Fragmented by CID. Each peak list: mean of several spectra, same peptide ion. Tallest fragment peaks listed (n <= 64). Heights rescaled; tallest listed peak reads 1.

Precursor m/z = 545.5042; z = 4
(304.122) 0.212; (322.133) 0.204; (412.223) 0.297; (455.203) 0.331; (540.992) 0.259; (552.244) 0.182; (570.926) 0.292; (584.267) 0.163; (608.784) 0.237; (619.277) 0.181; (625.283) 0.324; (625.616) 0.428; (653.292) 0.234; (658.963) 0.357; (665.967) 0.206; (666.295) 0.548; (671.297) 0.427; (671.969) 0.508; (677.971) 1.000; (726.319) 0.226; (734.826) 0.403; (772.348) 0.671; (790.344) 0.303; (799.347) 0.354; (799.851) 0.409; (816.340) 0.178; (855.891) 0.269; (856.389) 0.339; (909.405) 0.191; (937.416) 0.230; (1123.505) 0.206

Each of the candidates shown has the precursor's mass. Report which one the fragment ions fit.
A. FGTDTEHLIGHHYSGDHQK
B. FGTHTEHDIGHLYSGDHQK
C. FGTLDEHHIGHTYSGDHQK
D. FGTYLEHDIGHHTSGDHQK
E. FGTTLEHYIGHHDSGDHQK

D, i.e. FGTYLEHDIGHHTSGDHQK. Tally of matched b and y ions: 7 for A, 7 for B, 7 for C, 17 for D and 7 for E.

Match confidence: 0.99
Fragment annotation: [(412.22, "y3"), (584.27, "y5"), (671.30, "y6"), (772.35, "y7"), (909.41, "y8"), (455.20, "y8^2"), (552.24, "y10^2"), (608.78, "y11^2"), (666.30, "y12^2"), (734.83, "y13^2"), (799.35, "y14^2"), (855.89, "y15^2"), (570.93, "y15^3"), (937.42, "y16^2"), (625.28, "y16^3"), (658.96, "y17^3"), (677.97, "y18^3"), (653.29, "y6-18"), (726.32, "y13-17^2"), (790.34, "y14-18^2"), (540.99, "prec-18^4"), (304.12, "GTY-18 internal"), (322.13, "GTY internal"), (625.62, "y16^3 13C"), (799.85, "y14^2 13C"), (856.39, "y15^2 13C")]